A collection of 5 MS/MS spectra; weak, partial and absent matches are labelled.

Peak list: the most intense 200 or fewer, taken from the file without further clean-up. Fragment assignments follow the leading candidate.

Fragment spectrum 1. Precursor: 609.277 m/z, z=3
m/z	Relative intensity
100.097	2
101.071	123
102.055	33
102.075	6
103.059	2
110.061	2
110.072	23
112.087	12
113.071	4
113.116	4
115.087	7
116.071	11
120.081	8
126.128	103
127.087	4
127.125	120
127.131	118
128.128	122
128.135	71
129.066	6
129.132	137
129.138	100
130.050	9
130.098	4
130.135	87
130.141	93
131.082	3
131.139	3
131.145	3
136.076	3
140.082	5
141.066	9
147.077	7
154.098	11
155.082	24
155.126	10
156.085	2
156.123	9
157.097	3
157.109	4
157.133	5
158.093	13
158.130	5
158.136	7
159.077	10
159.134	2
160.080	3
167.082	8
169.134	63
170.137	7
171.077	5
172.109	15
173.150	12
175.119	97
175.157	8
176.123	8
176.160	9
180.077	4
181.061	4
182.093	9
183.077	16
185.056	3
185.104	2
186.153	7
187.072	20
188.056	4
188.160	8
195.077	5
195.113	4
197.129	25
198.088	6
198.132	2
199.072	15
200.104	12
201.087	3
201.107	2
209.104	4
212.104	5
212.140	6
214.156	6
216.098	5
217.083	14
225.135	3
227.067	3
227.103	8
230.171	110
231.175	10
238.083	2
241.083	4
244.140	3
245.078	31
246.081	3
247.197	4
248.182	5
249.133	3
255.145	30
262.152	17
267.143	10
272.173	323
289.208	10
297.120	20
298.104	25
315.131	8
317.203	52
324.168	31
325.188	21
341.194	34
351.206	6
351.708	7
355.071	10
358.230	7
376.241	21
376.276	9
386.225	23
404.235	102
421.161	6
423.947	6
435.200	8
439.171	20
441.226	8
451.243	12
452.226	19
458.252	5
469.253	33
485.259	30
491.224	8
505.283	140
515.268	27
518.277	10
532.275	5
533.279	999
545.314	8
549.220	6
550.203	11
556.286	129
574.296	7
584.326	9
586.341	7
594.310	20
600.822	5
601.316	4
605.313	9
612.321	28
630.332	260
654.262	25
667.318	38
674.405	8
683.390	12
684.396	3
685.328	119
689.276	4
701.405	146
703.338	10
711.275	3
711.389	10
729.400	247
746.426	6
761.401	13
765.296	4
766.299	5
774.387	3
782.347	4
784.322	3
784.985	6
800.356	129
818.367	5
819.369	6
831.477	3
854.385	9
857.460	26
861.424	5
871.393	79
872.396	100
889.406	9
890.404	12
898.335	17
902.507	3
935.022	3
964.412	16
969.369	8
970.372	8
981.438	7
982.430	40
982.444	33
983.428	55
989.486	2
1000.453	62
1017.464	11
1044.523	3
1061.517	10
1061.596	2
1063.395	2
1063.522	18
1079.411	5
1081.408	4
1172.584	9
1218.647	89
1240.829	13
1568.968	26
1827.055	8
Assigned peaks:
101.071,Q immonium
102.055,E immonium
102.075,Q immonium 13C
103.059,E immonium 13C
112.087,R-NH3 immonium
126.128,tag reporter
127.125,tag reporter
127.131,tag reporter
128.128,tag reporter
128.135,tag reporter
129.132,tag reporter
129.138,tag reporter
130.135,tag reporter
130.141,tag reporter
131.139,tag reporter
131.145,tag reporter
157.109,y1-H2O
158.093,y1-NH3
159.077,int(AD-CO)
160.080,int(AD-CO) 13C
169.134,int(PV-CO)
170.137,int(PV-CO) 13C
172.109,int(QA-CO)
175.119,y1
176.123,y1 13C
187.072,int(AD)
197.129,int(PV)
198.088,int(SQ-H2O)
198.132,int(PV) 13C
199.072,int(SE-H2O)
200.104,int(QA)
201.107,int(QA) 13C
216.098,int(SQ)
217.083,int(SE)
227.067,int(DE-H2O)
227.103,int(EP)
230.171,whole tag
231.175,whole tag 13C
245.078,int(DE)
246.081,int(DE) 13C
255.145,y2-NH3
272.173,y2
289.208,a1
315.131,int(QAD)
317.203,b1
325.188,int(PVQ)
341.194,y3-H3PO4
376.241,a2
386.225,b2-H2O
404.235,b2
421.161,y3-H2O
439.171,y3
469.253,y4-H3PO4
505.283,a3
515.268,b3-H2O
533.279,b3
549.220,y9^2
550.203,y4-NH3
556.286,y5-H3PO4
612.321,b4-H2O
630.332,b4
654.262,y5
685.328,y6-H3PO4
701.405,a5
711.389,b5-H2O
729.400,b5
765.296,y6-H2O
800.356,y7-H3PO4
857.460,b6
871.393,y8-H3PO4
898.335,y7
969.369,y8
970.372,y8 13C
1079.411,y9-H2O
Proposed sequence: [TMT6plex]-SSEPVQADESQS[Phospho]PR
Reliability: 99%
Mods: a TMT 6/10/11-plex tag on the N-terminus and phosphorylation on S12
Formula: C68[13C]4H118N20[15N]O32P
Calculated mass: 1824.8094 Da
Observed mass: 1824.809 Da

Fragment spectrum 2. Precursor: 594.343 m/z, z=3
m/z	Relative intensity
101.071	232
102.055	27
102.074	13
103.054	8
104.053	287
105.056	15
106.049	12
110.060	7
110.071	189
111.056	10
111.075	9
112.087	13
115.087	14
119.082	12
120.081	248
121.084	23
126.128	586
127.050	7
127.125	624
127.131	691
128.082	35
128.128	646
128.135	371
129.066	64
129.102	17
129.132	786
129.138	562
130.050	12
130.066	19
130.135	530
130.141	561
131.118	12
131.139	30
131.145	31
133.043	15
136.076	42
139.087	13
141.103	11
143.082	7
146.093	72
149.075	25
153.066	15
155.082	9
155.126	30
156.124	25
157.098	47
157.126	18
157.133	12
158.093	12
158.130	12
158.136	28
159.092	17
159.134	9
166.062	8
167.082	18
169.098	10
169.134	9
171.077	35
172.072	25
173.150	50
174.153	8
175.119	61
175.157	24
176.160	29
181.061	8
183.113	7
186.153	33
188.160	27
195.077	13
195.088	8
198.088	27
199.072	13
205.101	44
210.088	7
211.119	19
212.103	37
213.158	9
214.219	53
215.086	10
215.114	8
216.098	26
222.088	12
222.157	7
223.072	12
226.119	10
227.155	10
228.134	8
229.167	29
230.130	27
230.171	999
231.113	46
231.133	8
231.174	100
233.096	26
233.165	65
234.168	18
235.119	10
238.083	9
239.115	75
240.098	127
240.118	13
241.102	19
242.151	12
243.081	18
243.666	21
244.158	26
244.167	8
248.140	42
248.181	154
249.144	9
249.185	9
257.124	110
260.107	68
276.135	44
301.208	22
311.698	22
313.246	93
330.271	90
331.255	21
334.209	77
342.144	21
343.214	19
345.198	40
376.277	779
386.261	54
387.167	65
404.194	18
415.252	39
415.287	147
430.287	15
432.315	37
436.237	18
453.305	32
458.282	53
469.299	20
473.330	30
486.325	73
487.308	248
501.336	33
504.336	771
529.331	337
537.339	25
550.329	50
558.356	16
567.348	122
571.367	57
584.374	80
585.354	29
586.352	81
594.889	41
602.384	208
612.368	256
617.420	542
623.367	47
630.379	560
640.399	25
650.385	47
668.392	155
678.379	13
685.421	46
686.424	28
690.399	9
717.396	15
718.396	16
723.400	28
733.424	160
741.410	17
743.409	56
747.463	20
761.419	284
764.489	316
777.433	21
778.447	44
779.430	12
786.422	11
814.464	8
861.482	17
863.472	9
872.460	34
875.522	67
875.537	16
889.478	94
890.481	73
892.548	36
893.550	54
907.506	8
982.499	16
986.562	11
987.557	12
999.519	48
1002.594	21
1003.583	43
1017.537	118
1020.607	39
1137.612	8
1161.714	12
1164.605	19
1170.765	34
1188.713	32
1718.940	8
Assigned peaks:
101.071,Q immonium
102.074,Q immonium 13C
104.053,M immonium
105.056,M immonium 13C
120.081,F immonium
121.084,F immonium 13C
126.128,tag reporter
127.125,tag reporter
127.131,tag reporter
128.128,tag reporter
128.135,tag reporter
129.132,tag reporter
129.138,tag reporter
130.135,tag reporter
130.141,tag reporter
131.139,tag reporter
131.145,tag reporter
172.072,int(GN)
198.088,int(NT-H2O)
205.101,int(TM-CO)
215.086,int(TM-H2O)
216.098,int(NT)
230.171,whole tag
231.174,whole tag 13C
233.096,int(TM)
242.151,int(LQ)
244.158,y2-NH3^2
248.140,int(QF-CO)
249.144,int(QF-CO) 13C
257.124,int(QQ)
260.107,int(MQ)
276.135,int(QF)
330.271,a1
376.277,y1
404.194,int(QQF)
415.287,b2
436.237,b6-H2O^2
486.325,y2-H2O
487.308,y2-NH3
501.336,a3
504.336,y2
529.331,b3
602.384,a4
612.368,b4-H2O
617.420,y3
630.379,b4
733.424,a5
743.409,b5-H2O
747.463,y4-NH3
761.419,b5
764.489,y4
861.482,a6
872.460,b6-NH3
875.522,y5-NH3
889.478,b6
890.481,b6 13C
892.548,y5
999.519,b7-H2O
1003.583,y6-NH3
1017.537,b7
1020.607,y6
1164.605,b8
Proposed sequence: K[TMT6plex]GNTMQQFLQK[TMT6plex]
Reliability: 95%
Mods: a TMT 6/10/11-plex tag on K1 and a TMT 6/10/11-plex tag on K11
Formula: C73[13C]8H135N19[15N]2O21S
Calculated mass: 1780.0071 Da
Observed mass: 1780.007 Da

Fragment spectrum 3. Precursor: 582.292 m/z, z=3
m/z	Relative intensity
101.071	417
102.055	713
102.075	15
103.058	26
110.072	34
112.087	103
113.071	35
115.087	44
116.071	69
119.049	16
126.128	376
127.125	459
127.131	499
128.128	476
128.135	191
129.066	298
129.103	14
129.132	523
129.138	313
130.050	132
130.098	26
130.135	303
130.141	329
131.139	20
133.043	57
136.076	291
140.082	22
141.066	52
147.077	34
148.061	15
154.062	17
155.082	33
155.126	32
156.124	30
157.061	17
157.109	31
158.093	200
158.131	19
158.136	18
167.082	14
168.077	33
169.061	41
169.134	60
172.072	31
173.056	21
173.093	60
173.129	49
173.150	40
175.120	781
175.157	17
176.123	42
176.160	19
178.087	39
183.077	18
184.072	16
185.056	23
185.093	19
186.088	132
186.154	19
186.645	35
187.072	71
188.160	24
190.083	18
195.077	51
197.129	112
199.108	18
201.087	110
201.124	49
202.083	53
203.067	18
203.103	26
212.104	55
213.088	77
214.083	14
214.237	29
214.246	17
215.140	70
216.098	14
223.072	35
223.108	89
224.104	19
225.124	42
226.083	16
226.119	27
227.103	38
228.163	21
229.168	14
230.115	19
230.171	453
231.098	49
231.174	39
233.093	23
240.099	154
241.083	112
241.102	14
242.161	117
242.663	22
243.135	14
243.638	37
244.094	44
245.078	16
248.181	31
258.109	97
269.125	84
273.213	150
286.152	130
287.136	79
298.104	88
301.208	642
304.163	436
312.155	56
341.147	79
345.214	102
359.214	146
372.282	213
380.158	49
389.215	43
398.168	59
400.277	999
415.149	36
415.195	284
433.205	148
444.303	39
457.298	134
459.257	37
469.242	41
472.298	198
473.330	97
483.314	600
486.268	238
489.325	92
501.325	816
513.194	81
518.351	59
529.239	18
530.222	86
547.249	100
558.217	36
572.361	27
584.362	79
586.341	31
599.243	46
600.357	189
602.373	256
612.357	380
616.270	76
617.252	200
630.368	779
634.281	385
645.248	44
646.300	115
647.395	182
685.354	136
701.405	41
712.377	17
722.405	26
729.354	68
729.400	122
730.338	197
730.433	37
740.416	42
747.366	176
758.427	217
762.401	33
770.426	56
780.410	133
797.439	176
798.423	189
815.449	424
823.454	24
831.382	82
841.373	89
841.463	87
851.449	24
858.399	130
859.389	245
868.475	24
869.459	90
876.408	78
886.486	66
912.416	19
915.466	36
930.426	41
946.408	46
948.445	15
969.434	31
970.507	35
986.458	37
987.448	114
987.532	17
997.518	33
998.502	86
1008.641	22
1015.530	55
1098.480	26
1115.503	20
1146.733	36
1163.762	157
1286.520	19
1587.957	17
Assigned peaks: -
Proposed sequence: none found
Observed mass: 1743.854 Da

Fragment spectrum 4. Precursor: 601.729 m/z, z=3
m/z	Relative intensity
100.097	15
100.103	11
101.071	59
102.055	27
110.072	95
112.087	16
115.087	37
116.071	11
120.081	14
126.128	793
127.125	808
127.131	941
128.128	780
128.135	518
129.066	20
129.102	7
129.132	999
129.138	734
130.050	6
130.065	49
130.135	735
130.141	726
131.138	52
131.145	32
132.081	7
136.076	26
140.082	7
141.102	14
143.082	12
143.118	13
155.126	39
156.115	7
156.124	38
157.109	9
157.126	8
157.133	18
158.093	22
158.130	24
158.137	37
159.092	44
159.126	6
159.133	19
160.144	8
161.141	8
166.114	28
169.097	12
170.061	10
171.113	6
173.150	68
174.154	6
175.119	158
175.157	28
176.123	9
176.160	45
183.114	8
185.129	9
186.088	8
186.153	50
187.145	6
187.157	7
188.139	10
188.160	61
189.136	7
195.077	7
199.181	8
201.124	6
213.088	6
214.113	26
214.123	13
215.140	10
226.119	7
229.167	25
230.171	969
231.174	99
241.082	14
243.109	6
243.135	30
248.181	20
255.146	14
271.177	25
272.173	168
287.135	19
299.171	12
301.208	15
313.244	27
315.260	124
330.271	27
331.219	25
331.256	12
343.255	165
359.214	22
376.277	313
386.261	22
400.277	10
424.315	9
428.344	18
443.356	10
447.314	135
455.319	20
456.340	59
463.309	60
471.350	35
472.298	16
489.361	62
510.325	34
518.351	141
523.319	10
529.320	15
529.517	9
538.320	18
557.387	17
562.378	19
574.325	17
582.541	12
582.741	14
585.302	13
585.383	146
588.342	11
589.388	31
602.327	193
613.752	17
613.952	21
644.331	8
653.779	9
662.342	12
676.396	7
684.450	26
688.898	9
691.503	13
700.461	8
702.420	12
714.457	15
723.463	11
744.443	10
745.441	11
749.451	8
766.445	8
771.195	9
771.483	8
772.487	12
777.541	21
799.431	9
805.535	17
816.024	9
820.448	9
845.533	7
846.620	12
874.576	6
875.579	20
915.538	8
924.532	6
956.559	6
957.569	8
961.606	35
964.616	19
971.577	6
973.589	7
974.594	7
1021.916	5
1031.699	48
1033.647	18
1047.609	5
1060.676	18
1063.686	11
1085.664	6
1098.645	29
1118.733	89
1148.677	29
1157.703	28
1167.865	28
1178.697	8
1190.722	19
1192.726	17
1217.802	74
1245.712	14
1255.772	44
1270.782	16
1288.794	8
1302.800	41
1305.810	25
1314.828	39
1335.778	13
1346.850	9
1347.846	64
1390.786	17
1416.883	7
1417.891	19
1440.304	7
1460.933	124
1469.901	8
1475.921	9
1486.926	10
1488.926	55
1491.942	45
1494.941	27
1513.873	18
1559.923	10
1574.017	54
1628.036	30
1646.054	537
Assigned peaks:
101.071,Q immonium
102.055,E immonium
126.128,tag reporter
127.125,tag reporter
127.131,tag reporter
128.128,tag reporter
128.135,tag reporter
129.132,tag reporter
129.138,tag reporter
130.135,tag reporter
130.141,tag reporter
131.138,tag reporter
131.145,tag reporter
230.171,whole tag
231.174,whole tag 13C
315.260,a1
343.255,b1
376.277,y1
428.344,a2
456.340,b2
471.350,y2-H2O
489.361,y2
557.387,a3
585.383,b3
684.450,b4
771.483,b5
772.487,b5 13C
846.620,y3
956.559,b7
957.569,b7 13C
1031.699,y5
1118.733,y6
1217.802,y7
1346.850,y8
1347.846,y8 13C
Proposed sequence: [TMT6plex]-IIEVSGQK[TMT6plex]IK[TMT6plex] selected as M+1
Reliability: 99%
Mods: a TMT 6/10/11-plex tag on the N-terminus, a TMT 6/10/11-plex tag on K8 and a TMT 6/10/11-plex tag on K10
Formula: C74[13C]12H151N16[15N]3O21
Calculated mass: 1801.1646 Da
Observed mass: 1802.165 Da (M+1 peak)

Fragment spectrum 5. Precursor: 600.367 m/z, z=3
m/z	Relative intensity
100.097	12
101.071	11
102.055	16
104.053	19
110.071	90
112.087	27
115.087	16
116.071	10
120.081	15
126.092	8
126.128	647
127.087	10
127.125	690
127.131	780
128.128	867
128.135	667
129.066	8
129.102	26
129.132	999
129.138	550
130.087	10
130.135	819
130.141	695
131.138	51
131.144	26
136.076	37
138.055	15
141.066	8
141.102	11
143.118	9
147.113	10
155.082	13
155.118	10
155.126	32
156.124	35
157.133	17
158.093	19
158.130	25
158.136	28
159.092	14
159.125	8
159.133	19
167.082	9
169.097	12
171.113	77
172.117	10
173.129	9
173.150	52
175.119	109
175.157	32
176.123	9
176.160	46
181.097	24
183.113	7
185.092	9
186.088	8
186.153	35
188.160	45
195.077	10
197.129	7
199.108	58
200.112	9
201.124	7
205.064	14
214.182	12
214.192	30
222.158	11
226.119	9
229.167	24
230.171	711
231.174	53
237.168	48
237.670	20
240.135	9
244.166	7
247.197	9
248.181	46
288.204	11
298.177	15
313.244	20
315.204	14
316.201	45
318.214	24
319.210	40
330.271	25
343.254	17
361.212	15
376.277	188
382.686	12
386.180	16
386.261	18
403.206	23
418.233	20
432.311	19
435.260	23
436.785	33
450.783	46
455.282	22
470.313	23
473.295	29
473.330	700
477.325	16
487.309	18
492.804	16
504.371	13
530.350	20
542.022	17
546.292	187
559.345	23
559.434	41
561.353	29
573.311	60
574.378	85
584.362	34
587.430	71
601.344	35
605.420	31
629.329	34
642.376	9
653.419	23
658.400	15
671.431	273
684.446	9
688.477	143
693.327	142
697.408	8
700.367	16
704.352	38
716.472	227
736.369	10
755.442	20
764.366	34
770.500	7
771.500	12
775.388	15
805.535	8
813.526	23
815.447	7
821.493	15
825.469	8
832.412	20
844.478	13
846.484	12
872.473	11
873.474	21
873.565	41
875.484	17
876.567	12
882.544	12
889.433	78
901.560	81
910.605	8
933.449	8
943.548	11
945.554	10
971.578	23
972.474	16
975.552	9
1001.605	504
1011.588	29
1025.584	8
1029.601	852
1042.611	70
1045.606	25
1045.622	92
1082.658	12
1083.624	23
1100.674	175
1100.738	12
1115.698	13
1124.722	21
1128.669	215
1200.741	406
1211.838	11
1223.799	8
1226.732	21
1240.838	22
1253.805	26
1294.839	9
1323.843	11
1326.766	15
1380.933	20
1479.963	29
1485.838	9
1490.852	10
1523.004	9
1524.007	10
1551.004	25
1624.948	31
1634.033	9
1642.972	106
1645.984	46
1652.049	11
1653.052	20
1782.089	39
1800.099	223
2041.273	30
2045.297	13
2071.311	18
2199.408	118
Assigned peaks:
102.055,E immonium
126.128,tag reporter
127.125,tag reporter
127.131,tag reporter
128.128,tag reporter
128.135,tag reporter
129.132,tag reporter
129.138,tag reporter
130.135,tag reporter
130.141,tag reporter
131.138,tag reporter
131.144,tag reporter
230.171,whole tag
231.174,whole tag 13C
237.168,y2^2
237.670,y2^2 13C
298.177,int(VPT)
376.277,y1
450.783,b4^2
473.330,y2
559.434,a1
574.378,y3
587.430,b1
653.419,y4-H2O
671.431,y4
688.477,a2
716.472,b2
770.500,y5
813.526,b3
882.544,b4-H2O
1001.605,a5
1011.588,b5-H2O
1029.601,b5
1083.624,y8
1100.674,a6
1128.669,b6
1326.766,b8
Proposed sequence: [TMT6plex]-K[TMT6plex]EPSEVPTPK[TMT6plex]
Reliability: 99%
Mods: a TMT 6/10/11-plex tag on the N-terminus, a TMT 6/10/11-plex tag on K1 and a TMT 6/10/11-plex tag on K10
Formula: C73[13C]12H142N15[15N]3O23
Calculated mass: 1798.0809 Da
Observed mass: 1798.079 Da
Peptide ends: one end was not made by the enzyme

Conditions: Source organism: Homo sapiens. Protein cleavage by trypsin. For these measurements the instrument was Q Exactive HF-X. Note that fragments of known charge are reported as if singly charged.